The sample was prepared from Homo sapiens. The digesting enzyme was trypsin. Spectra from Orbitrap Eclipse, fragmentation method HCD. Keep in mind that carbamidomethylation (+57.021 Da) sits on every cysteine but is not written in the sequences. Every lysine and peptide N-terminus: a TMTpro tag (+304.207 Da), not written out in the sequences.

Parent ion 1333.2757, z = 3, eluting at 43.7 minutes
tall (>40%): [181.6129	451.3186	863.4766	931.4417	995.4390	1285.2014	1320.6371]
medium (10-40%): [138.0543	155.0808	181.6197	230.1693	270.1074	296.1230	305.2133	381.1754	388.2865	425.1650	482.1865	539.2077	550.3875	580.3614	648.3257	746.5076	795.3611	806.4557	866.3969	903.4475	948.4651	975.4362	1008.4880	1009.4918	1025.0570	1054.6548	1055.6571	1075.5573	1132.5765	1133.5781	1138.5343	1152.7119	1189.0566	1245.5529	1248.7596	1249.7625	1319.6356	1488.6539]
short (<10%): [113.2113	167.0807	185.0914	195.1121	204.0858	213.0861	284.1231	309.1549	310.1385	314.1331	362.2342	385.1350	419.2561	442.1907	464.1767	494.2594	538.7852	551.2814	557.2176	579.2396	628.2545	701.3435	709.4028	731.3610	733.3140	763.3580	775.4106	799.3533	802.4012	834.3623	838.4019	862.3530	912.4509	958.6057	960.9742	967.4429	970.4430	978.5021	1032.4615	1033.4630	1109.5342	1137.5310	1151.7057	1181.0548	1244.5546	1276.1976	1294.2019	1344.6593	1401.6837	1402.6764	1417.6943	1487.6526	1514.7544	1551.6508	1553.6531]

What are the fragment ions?
| m/z | ion |
|---|---|
| 270.1074 | internal-DGP |
| 284.1231 | internal-DAP |
| 296.1230 | internal-EPS-H2O |
| 305.2133 | intact tag |
| 309.1549 | internal-GPPG |
| 310.1385 | internal-PPD |
| 314.1331 | internal-EPS |
| 362.2342 | b1 |
| 381.1754 | internal-DAPP |
| 385.1350 | internal-PDDG |
| 419.2561 | b2 |
| 425.1650 | internal-PPDD |
| 442.1907 | internal-PSEAG |
| 451.3186 | y1 |
| 482.1865 | internal-PPDDG |
| 494.2594 | internal-PPGEL |
| 539.2077 | internal-PDGPDG |
| 551.2814 | internal-PPGELG |
| 557.2176 | internal-PSEAGD |
| 579.2396 | internal-PPDDGP |
| 580.3614 | y2 |
| 648.3257 | b5 |
| 701.3435 | y11(2+) |
| 709.4028 | y3 |
| 731.3610 | b6-CH4SO |
| 795.3611 | b6 |
| 802.4012 | b7-CH4SO |
| 806.4557 | y4 |
| 838.4019 | a7 |
| 863.4766 | y5 |
| 866.3969 | b7 |
| 931.4417 | b8-CH4SO |
| 967.4429 | a8 |
| 978.5021 | y6 |
| 995.4390 | b8 |
| 1075.5573 | y7 |
| 1132.5765 | y8 |
| 1133.5781 | y8+i |
| 1344.6593 | y10 |
| 1401.6837 | y11 |
| 1487.6526 | b14-CH4SO |
| 1488.6539 | b14-CH4SO+i |
| 1514.7544 | y12 |
| 1551.6508 | b14 |

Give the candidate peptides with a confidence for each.
GGGGDM(+15.99)AEPSEAGDAPPDDGPPGELGPDGPDGPEEK - 0.99

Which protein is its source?
U1 small nuclear ribonucleoprotein 70 kDa (SNRNP70, P08621), residues 311 to 346.

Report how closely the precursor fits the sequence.
Computed m/z 1333.2720, giving +2.8 ppm error.